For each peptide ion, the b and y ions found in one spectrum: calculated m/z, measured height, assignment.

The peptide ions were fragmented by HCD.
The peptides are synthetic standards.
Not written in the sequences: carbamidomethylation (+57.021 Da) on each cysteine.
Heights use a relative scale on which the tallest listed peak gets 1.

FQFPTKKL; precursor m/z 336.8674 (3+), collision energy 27
132.102   0.10 (y1)
245.173   0.01 (y4++)
260.197   0.36 (y2)
276.134   0.41 (b2)
293.700   1.00 (y5++)
367.234   0.39 (y6++)
388.292   0.18 (y3)
423.203   0.05 (b3)
431.263   0.07 (y7++)
489.340   0.19 (y4)
586.392   0.59 (y5)
733.461   0.02 (y6)

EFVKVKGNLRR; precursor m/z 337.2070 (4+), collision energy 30
175.119   0.51 (y1)
281.515   0.03 (y7+++)
308.188   0.48 (y5++)
324.214   0.26 (y8+++)
357.237   0.20 (y9+++)
372.235   0.72 (y6++)
406.259   0.06 (y10+++)
421.770   1.00 (y7++)
444.304   0.02 (y3)
485.817   0.39 (y8++)
535.351   0.05 (y9++)
615.369   0.03 (y5)

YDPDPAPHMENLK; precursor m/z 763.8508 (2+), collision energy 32
147.113   0.11 (y1)
260.197   0.04 (y2)
279.098   0.18 (b2)
374.240   0.06 (y3)
376.150   0.01 (b3)
386.195   0.08 (y6++)
434.721   0.61 (y7++)
447.193   0.03 (b8++)
470.239   0.08 (y8++)
491.177   0.01 (b4)
503.282   0.07 (y4)
518.766   1.00 (y9++)
576.279   0.09 (y10++)
624.806   0.46 (y11++)
634.323   0.15 (y5)
659.267   0.02 (b6)
682.319   0.06 (y12++)
771.382   0.09 (y6)
868.435   0.79 (y7)
893.379   0.01 (b8)
939.472   0.08 (y8)
1036.524   0.70 (y9)
1151.551   0.08 (y10)
1248.604   0.09 (y11)

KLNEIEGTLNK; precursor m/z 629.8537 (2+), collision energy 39
147.113   0.48 (y1)
242.186   0.16 (b2)
261.156   1.00 (y2)
356.229   0.10 (b3)
374.240   0.32 (y3)
475.287   0.16 (y4)
485.272   0.23 (b4)
532.309   0.48 (y5)
598.356   0.23 (b5)
661.352   0.42 (y6)
727.398   0.13 (b6)
774.436   0.26 (y7)
784.420   0.13 (b7)
885.468   0.26 (b8)
903.478   0.10 (y8)
998.552   0.06 (b9)
1017.521   0.35 (y9)
1112.595   0.06 (b10)
1130.605   0.16 (y10)

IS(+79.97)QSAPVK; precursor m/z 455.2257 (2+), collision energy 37
147.113   0.36 (y1)
246.181   0.08 (y2)
281.090   0.01 (b2)
343.234   1.00 (y3)
414.271   0.18 (y4)
501.303   0.23 (y5)
629.362   0.04 (y6)
796.360   0.04 (y7)

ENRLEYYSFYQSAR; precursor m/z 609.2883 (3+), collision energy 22
175.119   0.09 (y1)
231.127   0.03 (y4++)
244.093   0.12 (b2)
246.156   0.08 (y2)
312.659   0.24 (y5++)
333.188   0.29 (y3)
386.193   0.20 (y6++)
403.196   0.07 (b6++)
429.709   0.11 (y7++)
461.247   0.63 (y4)
484.727   0.12 (b7++)
511.241   0.09 (y8++)
528.243   0.18 (b8++)
592.772   0.14 (y9++)
601.777   0.11 (b9++)
624.310   1.00 (y5)
642.321   0.18 (b5)
683.309   0.03 (b10++)
771.378   0.40 (y6)
791.886   0.08 (y12++)
805.384   0.42 (b6)
858.410   0.57 (y7)
968.447   0.23 (b7)
1021.474   0.15 (y8)
1055.479   0.24 (b8)
1184.537   0.06 (y9)
1202.548   0.24 (b9)
1365.611   0.03 (b10)